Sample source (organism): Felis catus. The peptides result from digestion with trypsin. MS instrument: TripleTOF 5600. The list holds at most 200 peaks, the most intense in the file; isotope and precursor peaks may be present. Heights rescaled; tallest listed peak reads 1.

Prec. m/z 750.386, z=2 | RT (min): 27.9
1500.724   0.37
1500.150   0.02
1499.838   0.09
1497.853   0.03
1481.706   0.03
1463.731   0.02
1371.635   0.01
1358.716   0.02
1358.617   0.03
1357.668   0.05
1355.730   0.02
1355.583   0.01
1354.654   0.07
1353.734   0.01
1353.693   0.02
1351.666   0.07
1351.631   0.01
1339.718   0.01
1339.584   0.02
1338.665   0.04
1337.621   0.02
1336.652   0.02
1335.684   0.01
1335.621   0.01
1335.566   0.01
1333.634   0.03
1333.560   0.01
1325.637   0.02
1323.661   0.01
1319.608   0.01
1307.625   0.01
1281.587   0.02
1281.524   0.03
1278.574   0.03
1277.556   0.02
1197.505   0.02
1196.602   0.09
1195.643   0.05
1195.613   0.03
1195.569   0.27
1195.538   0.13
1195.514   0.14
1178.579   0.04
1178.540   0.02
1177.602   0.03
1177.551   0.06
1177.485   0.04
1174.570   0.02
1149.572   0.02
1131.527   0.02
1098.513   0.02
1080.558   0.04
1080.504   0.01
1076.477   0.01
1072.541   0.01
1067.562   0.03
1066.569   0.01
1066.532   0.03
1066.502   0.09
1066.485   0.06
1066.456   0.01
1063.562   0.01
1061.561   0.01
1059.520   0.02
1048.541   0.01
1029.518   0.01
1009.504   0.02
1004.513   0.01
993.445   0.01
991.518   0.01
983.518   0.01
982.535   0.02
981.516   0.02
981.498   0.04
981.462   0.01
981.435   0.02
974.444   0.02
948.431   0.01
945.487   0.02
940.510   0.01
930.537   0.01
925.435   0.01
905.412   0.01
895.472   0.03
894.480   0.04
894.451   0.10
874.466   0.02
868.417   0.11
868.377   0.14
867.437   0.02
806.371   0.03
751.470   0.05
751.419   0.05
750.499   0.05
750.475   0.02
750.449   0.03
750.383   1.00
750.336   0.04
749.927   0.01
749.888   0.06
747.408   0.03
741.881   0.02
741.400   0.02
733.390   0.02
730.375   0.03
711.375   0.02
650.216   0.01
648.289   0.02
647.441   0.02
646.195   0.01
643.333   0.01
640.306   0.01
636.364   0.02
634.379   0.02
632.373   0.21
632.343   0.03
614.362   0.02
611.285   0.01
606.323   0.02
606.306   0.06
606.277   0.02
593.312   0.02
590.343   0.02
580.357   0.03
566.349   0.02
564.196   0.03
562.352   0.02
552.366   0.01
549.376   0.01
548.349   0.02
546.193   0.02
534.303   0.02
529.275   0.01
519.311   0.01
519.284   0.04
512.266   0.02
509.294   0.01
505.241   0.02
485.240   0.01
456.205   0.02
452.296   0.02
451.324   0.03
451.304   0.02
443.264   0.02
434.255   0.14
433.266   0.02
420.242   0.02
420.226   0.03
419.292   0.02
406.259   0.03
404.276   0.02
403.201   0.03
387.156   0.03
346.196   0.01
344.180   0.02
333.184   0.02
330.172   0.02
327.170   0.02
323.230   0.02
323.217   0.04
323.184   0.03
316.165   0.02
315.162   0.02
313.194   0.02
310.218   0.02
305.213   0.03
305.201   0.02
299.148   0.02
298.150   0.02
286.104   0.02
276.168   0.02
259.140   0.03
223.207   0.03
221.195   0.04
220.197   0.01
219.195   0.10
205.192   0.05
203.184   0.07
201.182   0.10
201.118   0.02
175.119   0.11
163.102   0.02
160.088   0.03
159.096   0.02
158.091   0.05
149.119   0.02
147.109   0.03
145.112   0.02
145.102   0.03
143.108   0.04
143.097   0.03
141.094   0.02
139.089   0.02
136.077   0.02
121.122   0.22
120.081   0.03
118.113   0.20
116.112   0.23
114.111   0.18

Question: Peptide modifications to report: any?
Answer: Yes, report an iTRAQ 8-plex tag on the N-terminus.

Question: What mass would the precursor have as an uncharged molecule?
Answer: Take the m/z, subtract 1.00728, multiply what remains by 2, and you get 1498.757 Da.

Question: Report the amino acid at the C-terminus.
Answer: Arginine (R).

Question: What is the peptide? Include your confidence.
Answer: (itraq8)-EGDFDIVSGTR - 0.99

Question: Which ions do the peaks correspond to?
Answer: precursor²⁺ 750.383, reporter 116.112, reporter 121.122, y6 632.373, reporter 118.113, reporter 114.111, b1 434.255, b5 868.417, y1 175.119, y10 1066.502, b3 606.306, y1-NH3 158.091, b6 981.498, b7 1080.558, y8 894.480, y5 519.284, y4 420.226, tag ion 305.213, y4-NH3 403.201, y7 747.408, a1 406.259, y7-NH3 730.375, y2-NH3 259.140, y9 1009.504, y9²⁺ 505.241, precursor-NH3²⁺ 741.881, y3 333.184, b8-H2O 1149.572, y2 276.168, b10 1325.637, y6-H2O 614.362, b10-H2O 1307.625

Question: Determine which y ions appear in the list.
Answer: y1, y2, y3, y4, y5, y6, y7, y8, y9 and y10.

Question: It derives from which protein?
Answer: Dolichol-phosphate mannosyltransferase subunit 1 (A0ABI7ZFL7), residues 32 to 42.

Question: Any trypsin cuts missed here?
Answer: No.

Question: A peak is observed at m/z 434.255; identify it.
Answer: m/z 434.255 corresponds to b1, i.e. the first residue (E), charge 1+.